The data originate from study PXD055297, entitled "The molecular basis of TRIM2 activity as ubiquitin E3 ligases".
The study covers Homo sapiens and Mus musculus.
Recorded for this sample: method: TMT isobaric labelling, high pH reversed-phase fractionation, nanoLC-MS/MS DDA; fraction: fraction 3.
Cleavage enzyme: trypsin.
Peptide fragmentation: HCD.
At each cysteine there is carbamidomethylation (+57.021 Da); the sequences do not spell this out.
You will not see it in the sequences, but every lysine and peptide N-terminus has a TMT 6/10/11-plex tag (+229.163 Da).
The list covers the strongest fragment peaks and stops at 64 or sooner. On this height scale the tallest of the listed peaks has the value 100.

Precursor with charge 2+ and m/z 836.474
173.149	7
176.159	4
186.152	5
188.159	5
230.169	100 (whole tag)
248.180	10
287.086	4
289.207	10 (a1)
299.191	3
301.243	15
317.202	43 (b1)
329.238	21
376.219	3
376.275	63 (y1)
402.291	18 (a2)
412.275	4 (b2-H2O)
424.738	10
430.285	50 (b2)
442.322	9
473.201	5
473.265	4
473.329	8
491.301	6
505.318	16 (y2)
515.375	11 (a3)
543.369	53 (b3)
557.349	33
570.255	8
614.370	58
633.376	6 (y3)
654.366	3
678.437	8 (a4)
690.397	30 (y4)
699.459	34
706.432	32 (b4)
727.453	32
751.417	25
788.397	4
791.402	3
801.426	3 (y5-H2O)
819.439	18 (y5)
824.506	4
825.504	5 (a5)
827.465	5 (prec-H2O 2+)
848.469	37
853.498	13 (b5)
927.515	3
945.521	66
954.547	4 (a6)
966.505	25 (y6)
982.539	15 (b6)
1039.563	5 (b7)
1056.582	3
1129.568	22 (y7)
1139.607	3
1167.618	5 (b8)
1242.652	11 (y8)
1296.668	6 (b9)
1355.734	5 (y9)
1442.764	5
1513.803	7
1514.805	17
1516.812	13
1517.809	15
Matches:
  SLLYFEGQEK | 99%
PTMs: only the fixed ones
Formula: C72[13C]8H124N14[15N]2O22
Share of listed intensity explained: 55%
Bonds covered: 9 of 9
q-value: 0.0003
Neutral mass: 1670.933 Da
Order taken from the database: none